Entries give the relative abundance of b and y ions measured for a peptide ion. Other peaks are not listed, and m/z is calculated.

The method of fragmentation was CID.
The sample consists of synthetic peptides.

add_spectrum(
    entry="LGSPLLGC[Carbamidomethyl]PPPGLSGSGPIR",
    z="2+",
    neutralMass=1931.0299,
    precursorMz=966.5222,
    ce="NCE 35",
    productMz=[288.203, 355.198, 385.256, 442.277, 468.282, 519.291, 529.309, 567.817, 581.366, 586.331, 638.387, 673.363, 676.343, 732.885, 786.447, 789.427, 798.418, 837.953, 843.468, 881.469, 895.471, 909.980, 940.521, 992.523, 1037.574, 1089.576, 1134.627, 1146.598, 1259.682, 1294.657, 1346.714, 1351.679, 1403.735, 1464.763, 1490.767, 1547.789, 1577.847, 1644.841, 1757.925, 1761.932],
    RelativeIntensity=[1, 1, 1, 2, 3, 1, 1, 1, 5, 5, 4, 7, 1, 2, 2, 1, 27, 35, 3, 8, 3, 3, 5, 1, 9, 1, 100, 1, 4, 10, 3, 23, 1, 5, 1, 1, 1, 1, 2, 1],
    ann=["y2", "b4", "y3", "y4", "b5", "y11(2+)", "y5", "y12(2+)", "b6", "y6", "b7", "y7", "y14(2+)", "y15(2+)", "y8", "y16(2+)", "b8", "y17(2+)", "y9", "y18(2+)", "b9", "y19(2+)", "y10", "b10", "y11", "b11", "y12", "b12", "b13", "y13", "b14", "y14", "b15", "y15", "b16", "b17", "y16", "b18", "b19", "y18"]
)

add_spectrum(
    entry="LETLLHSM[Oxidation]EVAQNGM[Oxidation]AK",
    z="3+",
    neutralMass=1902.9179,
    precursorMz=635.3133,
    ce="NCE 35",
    productMz=[183.096, 218.150, 243.134, 268.628, 332.658, 344.182, 354.208, 365.185, 368.176, 397.724, 417.711, 422.207, 457.266, 471.242, 482.232, 536.250, 555.750, 570.350, 585.297, 599.266, 620.816, 664.308, 667.795, 684.845, 707.409, 724.337, 735.345, 741.867, 770.377, 780.879, 794.441, 831.403, 834.414, 843.895, 879.413, 895.924, 941.476, 963.456, 1070.519, 1110.492, 1169.587, 1197.524, 1240.624, 1334.583, 1368.683, 1482.726],
    RelativeIntensity=[1, 1, 9, 1, 2, 2, 1, 1, 4, 1, 3, 7, 2, 2, 1, 27, 3, 2, 27, 4, 17, 19, 8, 8, 3, 11, 35, 7, 1, 8, 1, 100, 4, 2, 2, 9, 1, 2, 4, 1, 3, 1, 2, 1, 1, 1],
    ann=["y3(2+)", "y2", "b2", "y5(2+)", "y6(2+)", "b3", "b6(2+)", "y3", "y7(2+)", "b7(2+)", "y8(2+)", "y4", "b4", "b8(2+)", "y9(2+)", "y5", "y10(2+)", "b5", "b10(2+)", "y11(2+)", "b11(2+)", "y6", "y12(2+)", "b12(2+)", "b6", "y13(2+)", "y7", "b13(2+)", "b14(2+)", "y14(2+)", "b7", "y15(2+)", "y8", "b15(2+)", "b16(2+)", "y16(2+)", "b8", "y9", "b9", "y10", "b10", "y11", "b11", "y12", "b12", "b13"]
)

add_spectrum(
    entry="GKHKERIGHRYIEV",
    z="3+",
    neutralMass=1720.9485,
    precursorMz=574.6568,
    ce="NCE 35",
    productMz=[186.124, 226.142, 247.129, 323.183, 340.192, 360.213, 368.714, 408.722, 425.256, 451.278, 453.767, 493.775, 522.297, 523.276, 580.320, 600.347, 636.346, 679.377, 681.879, 700.394, 738.421, 768.923, 802.942, 816.436, 873.458, 906.527, 986.542, 1142.643],
    RelativeIntensity=[3, 1, 1, 1, 1, 1, 1, 1, 1, 2, 3, 1, 3, 3, 1, 2, 16, 1, 3, 42, 2, 100, 12, 2, 2, 1, 1, 1],
    ann=["b2", "b4(2+)", "y2", "b3", "y5(2+)", "y3", "b6(2+)", "y6(2+)", "b7(2+)", "b4", "b8(2+)", "y8(2+)", "b9(2+)", "y4", "b5", "b10(2+)", "y10(2+)", "y5", "b11(2+)", "y11(2+)", "b12(2+)", "y12(2+)", "b13(2+)", "y6", "y7", "b8", "y8", "y9"]
)

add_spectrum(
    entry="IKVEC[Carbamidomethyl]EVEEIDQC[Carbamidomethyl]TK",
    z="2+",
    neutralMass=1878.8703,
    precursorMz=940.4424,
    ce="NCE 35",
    productMz=[341.255, 408.191, 447.205, 470.297, 494.244, 536.250, 615.308, 625.782, 630.328, 651.277, 672.821, 705.797, 736.851, 759.371, 764.361, 770.319, 816.866, 819.853, 858.439, 867.390, 883.900, 893.403, 987.482, 1022.446, 1116.524, 1121.514, 1229.608, 1250.557, 1344.635, 1410.588, 1472.694, 1539.630, 1632.724, 1638.699, 1733.772],
    RelativeIntensity=[9, 16, 1, 10, 1, 47, 2, 1, 6, 73, 1, 3, 2, 19, 48, 1, 2, 2, 46, 3, 42, 61, 33, 84, 40, 53, 73, 32, 100, 65, 24, 65, 11, 84, 5],
    ann=["b3", "y3", "y7(2+)", "b4", "b8(2+)", "y4", "b10(2+)", "y10(2+)", "b5", "y5", "b11(2+)", "y11(2+)", "b12(2+)", "b6", "y6", "y12(2+)", "b13(2+)", "y13(2+)", "b7", "b14(2+)", "y14(2+)", "y7", "b8", "y8", "b9", "y9", "b10", "y10", "b11", "y11", "b12", "y12", "b13", "y13", "b14"]
)

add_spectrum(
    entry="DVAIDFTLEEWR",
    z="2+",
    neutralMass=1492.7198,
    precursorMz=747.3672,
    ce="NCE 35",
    productMz=[215.103, 286.140, 361.198, 399.224, 417.211, 490.241, 514.251, 548.259, 619.283, 640.320, 661.319, 689.854, 732.367, 762.367, 833.415, 875.451, 980.484, 1004.494, 1095.510, 1133.536, 1208.595, 1279.632, 1319.615],
    RelativeIntensity=[5, 27, 31, 21, 6, 49, 20, 12, 57, 46, 44, 17, 71, 23, 33, 28, 33, 29, 100, 42, 38, 21, 16],
    ann=["b2", "b3", "y2", "b4", "y6(2+)", "y3", "b5", "y8(2+)", "y4", "y10(2+)", "b6", "y11(2+)", "y5", "b7", "y6", "b8", "y7", "b9", "y8", "b10", "y9", "y10", "b11"]
)

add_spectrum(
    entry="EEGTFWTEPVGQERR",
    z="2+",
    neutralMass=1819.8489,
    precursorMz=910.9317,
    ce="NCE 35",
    productMz=[259.092, 316.114, 331.220, 417.162, 421.236, 460.263, 485.757, 536.281, 564.230, 588.321, 629.320, 645.343, 702.855, 744.411, 750.309, 753.378, 781.889, 823.876, 841.464, 846.410, 851.357, 970.506, 980.400, 1071.554, 1176.521, 1233.542, 1257.633, 1361.601, 1404.702, 1490.643, 1505.750, 1646.745, 1691.814],
    RelativeIntensity=[1, 1, 8, 6, 7, 1, 2, 3, 3, 1, 6, 3, 9, 3, 3, 4, 100, 5, 36, 45, 4, 2, 7, 2, 2, 1, 1, 1, 1, 3, 1, 9, 1],
    ann=["b2", "b3", "y2", "b4", "y7(2+)", "y3", "y8(2+)", "y9(2+)", "b5", "y4", "y10(2+)", "y5", "y11(2+)", "y6", "b6", "y12(2+)", "y13(2+)", "b14(2+)", "y7", "y14(2+)", "b7", "y8", "b8", "y9", "b10", "b11", "y10", "b12", "y11", "b13", "y12", "b14", "y14"]
)

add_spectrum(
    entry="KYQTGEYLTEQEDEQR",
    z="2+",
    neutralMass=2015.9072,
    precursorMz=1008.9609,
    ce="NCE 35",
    productMz=[292.166, 303.178, 420.224, 432.220, 492.245, 521.272, 542.769, 547.247, 574.265, 578.293, 607.290, 671.320, 676.290, 707.336, 720.318, 748.829, 793.354, 799.352, 804.348, 857.876, 870.399, 933.391, 983.483, 1034.438, 1084.531, 1147.523, 1213.573, 1310.586, 1341.632, 1439.629, 1470.675, 1496.650, 1585.702, 1597.698, 1714.744, 1725.756, 1842.803, 1888.820],
    RelativeIntensity=[3, 11, 5, 30, 1, 4, 1, 20, 1, 3, 1, 2, 16, 17, 1, 1, 1, 1, 44, 1, 14, 40, 30, 100, 11, 68, 19, 71, 6, 13, 10, 43, 22, 40, 10, 8, 4, 6],
    ann=["b2", "y2", "b3", "y3", "b8(2+)", "b4", "b9(2+)", "y4", "y9(2+)", "b5", "b10(2+)", "b11(2+)", "y5", "b6", "y11(2+)", "y12(2+)", "b13(2+)", "y13(2+)", "y6", "b14(2+)", "b7", "y7", "b8", "y8", "b9", "y9", "b10", "y10", "b11", "y11", "b12", "y12", "b13", "y13", "b14", "y14", "b15", "y15"]
)

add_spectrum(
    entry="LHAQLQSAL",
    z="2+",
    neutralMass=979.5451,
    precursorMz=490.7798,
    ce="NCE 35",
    productMz=[203.139, 251.150, 282.169, 290.171, 322.187, 346.198, 389.714, 418.230, 425.233, 434.238, 450.246, 531.314, 563.330, 659.372, 691.389, 730.409, 778.421, 849.458, 867.468],
    RelativeIntensity=[7, 3, 1, 19, 2, 3, 8, 13, 100, 1, 11, 8, 16, 1, 50, 2, 16, 36, 1],
    ann=["y2", "b2", "b5(2+)", "y3", "b3", "b6(2+)", "b7(2+)", "y4", "b8(2+)", "y8(2+)", "b4", "y5", "b5", "y6", "b6", "y7", "b7", "b8", "y8"]
)

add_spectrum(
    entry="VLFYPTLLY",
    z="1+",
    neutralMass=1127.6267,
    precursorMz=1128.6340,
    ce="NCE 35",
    productMz=[360.228, 408.249, 509.297, 523.292, 606.350, 620.344, 721.392, 769.413, 834.476, 916.482, 947.560],
    RelativeIntensity=[1, 1, 1, 3, 34, 3, 9, 17, 63, 8, 100],
    ann=["b3", "y3", "y4", "b4", "y5", "b5", "b6", "y6", "b7", "y7", "b8"]
)

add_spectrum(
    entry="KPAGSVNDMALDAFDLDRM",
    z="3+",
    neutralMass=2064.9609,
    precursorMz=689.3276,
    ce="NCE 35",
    productMz=[211.097, 221.126, 226.155, 297.192, 306.159, 325.152, 354.214, 385.196, 398.687, 421.186, 434.205, 441.246, 450.716, 486.234, 491.719, 534.270, 540.314, 542.776, 548.261, 583.779, 600.290, 635.808, 649.297, 649.299, 654.357, 706.813, 709.343, 766.856, 769.384, 796.366, 813.369, 823.398, 856.885, 867.403, 880.912, 885.395, 900.424, 920.914, 958.962, 969.440, 971.461, 982.430, 1084.546, 1095.514, 1166.551, 1199.573, 1270.610, 1297.592, 1417.678, 1532.705],
    RelativeIntensity=[1, 1, 1, 1, 4, 1, 1, 1, 1, 9, 1, 1, 1, 3, 3, 12, 2, 6, 5, 2, 15, 18, 24, 24, 3, 1, 13, 19, 4, 28, 1, 6, 1, 9, 11, 1, 3, 1, 100, 1, 7, 11, 2, 2, 1, 1, 1, 1, 1, 1],
    ann=["y3(2+)", "b5(2+)", "b2", "b3", "y2", "y5(2+)", "b4", "b8(2+)", "y6(2+)", "y3", "y7(2+)", "b5", "b9(2+)", "b10(2+)", "y8(2+)", "y4", "b6", "b11(2+)", "y9(2+)", "y10(2+)", "b12(2+)", "b13(2+)", "y5", "y11(2+)", "b7", "y12(2+)", "b14(2+)", "b15(2+)", "b8", "y6", "y14(2+)", "b16(2+)", "y15(2+)", "y7", "b17(2+)", "y16(2+)", "b9", "y17(2+)", "b18(2+)", "y18(2+)", "b10", "y8", "b11", "y9", "y10", "b12", "b13", "y11", "b14", "b15"]
)

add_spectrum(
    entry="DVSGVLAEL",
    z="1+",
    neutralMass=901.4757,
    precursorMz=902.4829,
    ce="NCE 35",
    productMz=[261.145, 302.135, 332.182, 359.156, 445.266, 458.225, 544.334, 571.309, 601.356, 642.346, 688.388, 771.388, 787.456],
    RelativeIntensity=[1, 1, 1, 1, 5, 7, 1, 16, 2, 42, 9, 100, 1],
    ann=["y2", "b3", "y3", "b4", "y4", "b5", "y5", "b6", "y6", "b7", "y7", "b8", "y8"]
)

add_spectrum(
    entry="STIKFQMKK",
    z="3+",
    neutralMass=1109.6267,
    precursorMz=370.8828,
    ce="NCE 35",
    productMz=[138.108, 147.113, 189.087, 267.657, 275.208, 289.171, 302.171, 341.191, 353.200, 405.239, 406.248, 430.266, 461.781, 482.768, 512.305, 534.307, 577.334, 681.375, 705.393, 809.470, 836.433],
    RelativeIntensity=[1, 8, 15, 1, 2, 1, 1, 4, 67, 11, 4, 1, 100, 13, 17, 63, 1, 3, 1, 1, 1],
    ann=["y2(2+)", "y1", "b2", "y4(2+)", "y2", "b5(2+)", "b3", "y5(2+)", "b6(2+)", "y6(2+)", "y3", "b4", "y7(2+)", "b8(2+)", "y8(2+)", "y4", "b5", "y5", "b6", "y6", "b7"]
)